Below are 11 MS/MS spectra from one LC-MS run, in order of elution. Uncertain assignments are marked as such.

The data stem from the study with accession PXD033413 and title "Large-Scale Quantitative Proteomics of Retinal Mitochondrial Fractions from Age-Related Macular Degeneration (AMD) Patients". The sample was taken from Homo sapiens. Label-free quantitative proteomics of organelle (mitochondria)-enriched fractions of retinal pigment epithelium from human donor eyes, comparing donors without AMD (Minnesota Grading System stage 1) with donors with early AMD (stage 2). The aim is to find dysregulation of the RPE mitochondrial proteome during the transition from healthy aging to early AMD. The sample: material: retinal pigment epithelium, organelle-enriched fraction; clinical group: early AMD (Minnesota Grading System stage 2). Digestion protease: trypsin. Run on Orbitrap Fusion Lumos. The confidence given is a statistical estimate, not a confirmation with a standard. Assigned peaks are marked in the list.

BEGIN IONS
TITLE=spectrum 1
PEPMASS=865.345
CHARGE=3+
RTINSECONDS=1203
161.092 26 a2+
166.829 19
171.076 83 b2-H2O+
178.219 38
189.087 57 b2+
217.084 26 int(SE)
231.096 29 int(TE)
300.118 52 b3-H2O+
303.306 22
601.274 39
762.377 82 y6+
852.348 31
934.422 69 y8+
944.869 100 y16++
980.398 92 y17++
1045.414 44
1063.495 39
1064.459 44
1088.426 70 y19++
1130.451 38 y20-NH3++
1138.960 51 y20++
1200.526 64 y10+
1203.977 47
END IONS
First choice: STETSEAGEEEEDHEGDSENKER - 0.90
Chemical formula: C99H152N30O52
Source protein: Synaptic vesicle membrane protein VAT-1 homolog-like (VAT1L, Q9HCJ6)
Cleavage: one end was not made by the enzyme
Order not fixed by the main ion series: S1-T2, S5-E6, G8-D13, H14-E15, G16-D17, S18-R23

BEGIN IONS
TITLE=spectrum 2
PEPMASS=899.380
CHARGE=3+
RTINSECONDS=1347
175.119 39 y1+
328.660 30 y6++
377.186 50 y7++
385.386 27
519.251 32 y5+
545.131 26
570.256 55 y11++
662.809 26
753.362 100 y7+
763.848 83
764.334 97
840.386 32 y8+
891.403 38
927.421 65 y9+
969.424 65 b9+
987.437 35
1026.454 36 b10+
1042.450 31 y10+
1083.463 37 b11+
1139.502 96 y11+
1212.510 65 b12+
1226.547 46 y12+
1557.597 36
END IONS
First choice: EGPREEEAAGGEEESPDSSPHGEASR - 0.99
Chemical formula: C106H162N34O49
Source protein: Chloride intracellular channel protein 6 (CLIC6, Q96NY7)
Cleavage: one end was not made by the enzyme
Order not fixed by the main ion series: E1-A9, G22-S25

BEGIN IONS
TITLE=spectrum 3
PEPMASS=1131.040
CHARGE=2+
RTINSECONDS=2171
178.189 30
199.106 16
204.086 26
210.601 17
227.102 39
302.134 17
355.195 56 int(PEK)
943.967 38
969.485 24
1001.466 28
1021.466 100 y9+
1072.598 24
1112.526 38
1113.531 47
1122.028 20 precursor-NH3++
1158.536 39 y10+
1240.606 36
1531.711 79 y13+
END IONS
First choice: SEGTPEKPLYHPC(+57.02)VC(+57.02)TGSIK isolated at M+1 - 0.45

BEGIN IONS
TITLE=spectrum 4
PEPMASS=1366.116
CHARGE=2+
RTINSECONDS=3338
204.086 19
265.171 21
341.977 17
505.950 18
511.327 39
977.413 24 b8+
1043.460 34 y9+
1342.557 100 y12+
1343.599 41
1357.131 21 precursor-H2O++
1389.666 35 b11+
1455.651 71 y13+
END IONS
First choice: MDKEETKDWILPSDYD(-18.01)HAEAEAR - 0.25

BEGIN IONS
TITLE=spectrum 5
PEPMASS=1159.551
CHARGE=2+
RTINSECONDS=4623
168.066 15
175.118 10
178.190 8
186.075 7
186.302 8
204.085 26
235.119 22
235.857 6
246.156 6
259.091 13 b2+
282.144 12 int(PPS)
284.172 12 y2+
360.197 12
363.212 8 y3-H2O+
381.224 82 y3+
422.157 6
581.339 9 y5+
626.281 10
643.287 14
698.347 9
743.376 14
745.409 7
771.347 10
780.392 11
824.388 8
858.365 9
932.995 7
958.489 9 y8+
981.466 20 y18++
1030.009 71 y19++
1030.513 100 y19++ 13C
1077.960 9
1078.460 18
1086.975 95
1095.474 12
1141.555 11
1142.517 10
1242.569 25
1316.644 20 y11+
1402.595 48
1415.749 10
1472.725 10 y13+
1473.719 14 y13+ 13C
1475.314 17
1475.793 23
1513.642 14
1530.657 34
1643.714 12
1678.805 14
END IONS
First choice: EEPPSTGFGVTQETEFSIPHK isolated at M+1 - 0.90
Chemical formula: C103H153N25O36
Source protein: von Willebrand factor A domain-containing protein 8 (VWA8, A3KMH1)
Order not fixed by the main ion series: P4-F8, G9-V10, T11-E13, T14-F16, S17-I18, H20-K21

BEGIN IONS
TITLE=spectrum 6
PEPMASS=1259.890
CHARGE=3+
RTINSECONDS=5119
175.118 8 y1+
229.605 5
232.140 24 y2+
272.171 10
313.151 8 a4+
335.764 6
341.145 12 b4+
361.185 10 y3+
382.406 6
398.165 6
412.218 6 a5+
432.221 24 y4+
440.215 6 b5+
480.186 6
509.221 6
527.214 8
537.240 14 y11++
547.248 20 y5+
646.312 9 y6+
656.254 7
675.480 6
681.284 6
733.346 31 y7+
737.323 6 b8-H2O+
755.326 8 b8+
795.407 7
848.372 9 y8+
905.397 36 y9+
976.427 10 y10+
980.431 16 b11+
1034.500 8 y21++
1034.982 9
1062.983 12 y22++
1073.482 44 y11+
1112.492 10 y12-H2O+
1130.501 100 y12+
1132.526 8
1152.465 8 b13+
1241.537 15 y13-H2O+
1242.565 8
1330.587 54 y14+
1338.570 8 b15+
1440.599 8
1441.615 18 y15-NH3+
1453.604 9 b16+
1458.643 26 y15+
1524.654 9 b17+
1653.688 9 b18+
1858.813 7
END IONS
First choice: VGD(-18.01)SVDAEGPAGDSVDAEGPLGDNIQAEGPAGDSVDAEGR - 0.40; else VGDSVD(-18.01)AEGPAGDSVDAEGPLGDNIQAEGPAGDSVDAEGR - 0.30; else VGDS(-18.01)VDAEGPAGDSVDAEGPLGDNIQAEGPAGDSVDAEGR - 0.10
The doubt is over which residue is modified.

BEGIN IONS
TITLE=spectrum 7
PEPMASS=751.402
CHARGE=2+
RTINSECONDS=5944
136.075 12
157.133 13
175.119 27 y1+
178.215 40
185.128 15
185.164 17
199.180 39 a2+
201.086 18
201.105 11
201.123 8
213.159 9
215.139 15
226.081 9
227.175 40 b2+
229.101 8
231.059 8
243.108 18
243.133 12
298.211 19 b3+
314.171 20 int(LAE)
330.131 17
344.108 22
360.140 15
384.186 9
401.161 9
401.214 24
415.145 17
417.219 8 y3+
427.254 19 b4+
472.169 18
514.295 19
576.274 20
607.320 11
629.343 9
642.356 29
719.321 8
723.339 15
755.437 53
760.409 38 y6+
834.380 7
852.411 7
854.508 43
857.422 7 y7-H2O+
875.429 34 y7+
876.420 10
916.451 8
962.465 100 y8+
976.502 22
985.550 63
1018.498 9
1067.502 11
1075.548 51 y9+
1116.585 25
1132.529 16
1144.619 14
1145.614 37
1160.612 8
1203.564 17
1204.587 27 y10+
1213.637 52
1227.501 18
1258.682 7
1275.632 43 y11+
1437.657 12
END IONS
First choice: LLAELSS(+27.99)PFVNQR - 0.90
Chemical formula: C67H108N18O21
Source protein: TLC domain-containing protein 4 (TLCD4, Q96MV1)
Order not fixed by the main ion series: P8-V10, N11-Q12

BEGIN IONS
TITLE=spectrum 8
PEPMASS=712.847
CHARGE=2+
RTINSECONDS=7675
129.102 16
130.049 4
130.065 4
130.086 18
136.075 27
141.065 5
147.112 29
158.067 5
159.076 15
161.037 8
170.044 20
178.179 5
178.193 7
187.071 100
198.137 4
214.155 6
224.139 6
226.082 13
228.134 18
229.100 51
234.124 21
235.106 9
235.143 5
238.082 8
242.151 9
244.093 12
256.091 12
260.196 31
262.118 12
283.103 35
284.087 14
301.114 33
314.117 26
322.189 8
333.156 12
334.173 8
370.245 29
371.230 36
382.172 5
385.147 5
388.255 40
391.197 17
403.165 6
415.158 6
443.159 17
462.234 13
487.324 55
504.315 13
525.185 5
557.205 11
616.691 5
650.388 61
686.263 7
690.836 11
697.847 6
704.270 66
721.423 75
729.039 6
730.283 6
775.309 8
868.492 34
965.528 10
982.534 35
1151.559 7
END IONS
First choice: unassigned

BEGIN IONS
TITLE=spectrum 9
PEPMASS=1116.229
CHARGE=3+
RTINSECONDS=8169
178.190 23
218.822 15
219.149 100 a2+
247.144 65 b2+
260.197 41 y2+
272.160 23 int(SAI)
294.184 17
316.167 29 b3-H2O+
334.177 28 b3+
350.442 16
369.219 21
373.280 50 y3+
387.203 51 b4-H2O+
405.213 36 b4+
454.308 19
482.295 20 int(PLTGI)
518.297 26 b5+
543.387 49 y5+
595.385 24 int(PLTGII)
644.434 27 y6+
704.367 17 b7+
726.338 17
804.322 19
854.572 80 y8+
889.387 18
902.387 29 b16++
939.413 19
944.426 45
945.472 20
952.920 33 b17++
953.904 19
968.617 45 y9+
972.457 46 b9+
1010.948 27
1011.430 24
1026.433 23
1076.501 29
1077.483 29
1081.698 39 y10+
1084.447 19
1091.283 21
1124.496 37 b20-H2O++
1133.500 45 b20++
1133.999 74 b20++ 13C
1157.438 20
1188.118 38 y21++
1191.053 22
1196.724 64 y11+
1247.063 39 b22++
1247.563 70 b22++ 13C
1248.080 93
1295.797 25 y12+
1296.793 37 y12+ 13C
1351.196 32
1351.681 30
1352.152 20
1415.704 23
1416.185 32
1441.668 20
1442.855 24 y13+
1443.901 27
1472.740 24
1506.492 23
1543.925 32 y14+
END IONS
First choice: FVSAIEGMHPNQED(-18.01)HETFVDINPLTGIILK - 0.70; else FVSAIEGMHPNQE(-18.01)DHETFVDINPLTGIILK - 0.10; else FVSAIEGMHPNQEDHE(-18.01)TFVDINPLTGIILK - 0.10
The doubt is over which residue is modified.
Source protein: Lysosome membrane protein 2 (SCARB2, Q14108)

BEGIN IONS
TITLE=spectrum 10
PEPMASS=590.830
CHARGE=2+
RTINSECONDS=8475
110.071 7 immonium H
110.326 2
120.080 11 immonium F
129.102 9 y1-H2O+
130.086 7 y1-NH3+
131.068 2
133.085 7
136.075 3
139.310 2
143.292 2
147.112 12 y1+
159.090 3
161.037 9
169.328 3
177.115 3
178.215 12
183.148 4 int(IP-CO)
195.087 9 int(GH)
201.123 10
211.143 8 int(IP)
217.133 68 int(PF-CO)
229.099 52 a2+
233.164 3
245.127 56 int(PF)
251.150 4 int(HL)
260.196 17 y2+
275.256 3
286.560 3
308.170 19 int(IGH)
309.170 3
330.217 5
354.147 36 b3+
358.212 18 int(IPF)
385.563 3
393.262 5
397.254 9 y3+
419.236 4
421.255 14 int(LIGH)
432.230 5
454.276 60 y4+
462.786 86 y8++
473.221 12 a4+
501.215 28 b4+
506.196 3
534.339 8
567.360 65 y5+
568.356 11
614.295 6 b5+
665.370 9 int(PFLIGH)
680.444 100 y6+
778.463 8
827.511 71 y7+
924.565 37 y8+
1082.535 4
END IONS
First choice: C(+39.99)IPFLIGHLK - 0.75

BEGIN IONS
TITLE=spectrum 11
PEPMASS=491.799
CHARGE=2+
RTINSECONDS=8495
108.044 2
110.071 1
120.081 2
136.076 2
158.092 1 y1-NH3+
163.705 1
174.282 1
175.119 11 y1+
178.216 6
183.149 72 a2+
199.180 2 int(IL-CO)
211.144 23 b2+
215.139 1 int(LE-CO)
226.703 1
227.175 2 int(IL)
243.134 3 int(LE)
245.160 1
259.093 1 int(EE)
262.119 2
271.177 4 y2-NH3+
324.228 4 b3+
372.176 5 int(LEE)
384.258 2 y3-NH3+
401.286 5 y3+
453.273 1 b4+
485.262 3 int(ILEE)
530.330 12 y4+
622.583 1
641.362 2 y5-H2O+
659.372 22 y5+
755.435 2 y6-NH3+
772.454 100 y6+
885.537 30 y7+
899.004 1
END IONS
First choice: PILEELLR - 0.99
Chemical formula: C45H79N11O13
Source protein: Protein O-mannosyl-transferase TMTC3 (TMTC3, Q6ZXV5)
Cleavage: one end was not made by the enzyme
Order not fixed by the main ion series: none